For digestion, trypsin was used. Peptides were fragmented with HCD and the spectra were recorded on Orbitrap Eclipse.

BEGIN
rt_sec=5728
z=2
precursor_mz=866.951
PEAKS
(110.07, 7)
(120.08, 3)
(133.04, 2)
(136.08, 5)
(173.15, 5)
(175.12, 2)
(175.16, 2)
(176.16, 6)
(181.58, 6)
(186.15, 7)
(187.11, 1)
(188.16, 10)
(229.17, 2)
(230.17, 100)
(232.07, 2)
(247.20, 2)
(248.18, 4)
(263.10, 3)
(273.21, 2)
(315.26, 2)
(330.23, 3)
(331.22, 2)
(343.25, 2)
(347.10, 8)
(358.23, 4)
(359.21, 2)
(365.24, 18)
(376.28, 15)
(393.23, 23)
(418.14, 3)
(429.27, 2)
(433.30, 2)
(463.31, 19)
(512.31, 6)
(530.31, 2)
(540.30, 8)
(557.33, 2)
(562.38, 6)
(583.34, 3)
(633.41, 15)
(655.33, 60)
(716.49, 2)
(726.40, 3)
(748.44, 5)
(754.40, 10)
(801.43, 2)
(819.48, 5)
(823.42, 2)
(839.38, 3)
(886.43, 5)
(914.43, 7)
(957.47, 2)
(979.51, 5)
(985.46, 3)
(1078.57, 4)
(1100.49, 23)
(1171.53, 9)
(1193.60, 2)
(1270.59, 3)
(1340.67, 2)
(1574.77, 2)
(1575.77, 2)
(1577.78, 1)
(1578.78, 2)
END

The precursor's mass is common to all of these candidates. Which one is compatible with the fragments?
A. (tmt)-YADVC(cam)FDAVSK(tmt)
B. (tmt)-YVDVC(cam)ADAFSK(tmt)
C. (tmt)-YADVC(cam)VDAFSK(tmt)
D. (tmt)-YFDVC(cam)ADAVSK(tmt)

D, peptide (tmt)-YFDVC(cam)ADAVSK(tmt).

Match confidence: 99%
Matched peaks:
m/z 230.17: tag ion
m/z 655.33: b3
m/z 1100.49: b7
m/z 393.23: b1
m/z 463.31: y2
m/z 365.24: a1
m/z 376.28: y1
m/z 633.41: y4
m/z 754.40: b4
m/z 1171.53: b8
m/z 540.30: b2
m/z 347.10: internal C(cam)AD
m/z 914.43: b5
m/z 562.38: y3
m/z 512.31: a2
m/z 748.44: y5
m/z 979.51: y7
m/z 886.43: a5
m/z 136.08: Imm-Y
m/z 819.48: y6
m/z 1078.57: y8
m/z 985.46: b6
m/z 263.10: internal FD
m/z 418.14: internal C(cam)ADA
m/z 120.08: Imm-F
m/z 1270.59: b9
m/z 726.40: a4
m/z 1340.67: y10
m/z 133.04: Imm-C(cam)
m/z 232.07: internal C(cam)A
m/z 1193.60: y9
m/z 957.47: a6
m/z 187.11: internal VS